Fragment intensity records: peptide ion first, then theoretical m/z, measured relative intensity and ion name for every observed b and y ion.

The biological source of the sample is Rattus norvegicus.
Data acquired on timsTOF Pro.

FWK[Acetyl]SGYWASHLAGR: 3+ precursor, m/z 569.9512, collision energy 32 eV
(277.16; 51) (y5++)
(303.18; 29) (y3)
(334.15; 14) (b2)
(356.20; 41) (y7++)
(416.26; 35) (y4)
(449.24; 27) (y8++)
(504.26; 27) (b3)
(530.77; 45) (y9++)
(553.32; 6) (y5)
(559.28; 43) (y10++)
(602.80; 48) (y11++)
(640.35; 48) (y6)
(648.31; 20) (b5)
(687.85; 80) (y12++)
(711.39; 100) (y7)
(780.89; 44) (y13++)
(811.38; 24) (b6)
(897.47; 42) (y8)
(1060.53; 19) (y9)
(1117.55; 26) (y10)
(1204.59; 16) (y11)

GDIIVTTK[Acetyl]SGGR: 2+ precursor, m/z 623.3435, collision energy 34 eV
(286.14; 75) (b3)
(289.16; 24) (y3)
(376.19; 29) (y4)
(399.22; 39) (b4)
(498.29; 42) (b5)
(546.30; 45) (y5)
(599.34; 51) (b6)
(647.35; 14) (y6)
(748.39; 81) (y7)
(847.46; 100) (y8)
(960.55; 34) (y9)
(1073.63; 21) (y10)

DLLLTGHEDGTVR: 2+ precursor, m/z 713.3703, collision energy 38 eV
(229.12; 100) (b2)
(342.20; 93) (b3)
(432.26; 58) (y4)
(547.28; 41) (y5)
(556.33; 69) (b5)
(613.36; 43) (b6)
(676.33; 64) (y6)
(750.41; 76) (b7)
(813.38; 65) (y7)
(870.41; 31) (y8)
(879.46; 39) (b8)
(971.45; 28) (y9)
(1084.54; 77) (y10)
(1197.62; 37) (y11)

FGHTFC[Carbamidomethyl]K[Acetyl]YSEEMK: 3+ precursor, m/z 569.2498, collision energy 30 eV
(278.15; 39) (y2)
(342.16; 17) (b3)
(393.67; 48) (y6++)
(407.20; 37) (y3)
(443.20; 42) (b4)
(460.71; 32) (b7++)
(478.72; 57) (y7++)
(536.24; 35) (y4)
(542.24; 28) (b8++)
(558.74; 56) (y8++)
(585.76; 41) (b9++)
(590.27; 59) (b5)
(623.27; 80) (y5)
(632.27; 40) (y9++)
(750.30; 97) (b6)
(751.33; 42) (y11++)
(779.84; 15) (y12++)
(786.33; 100) (y6)
(920.41; 43) (b7)
(956.44; 20) (y7)
(1083.47; 12) (b8)
(1116.47; 21) (y8)
(1170.50; 21) (b9)
(1263.54; 17) (y9)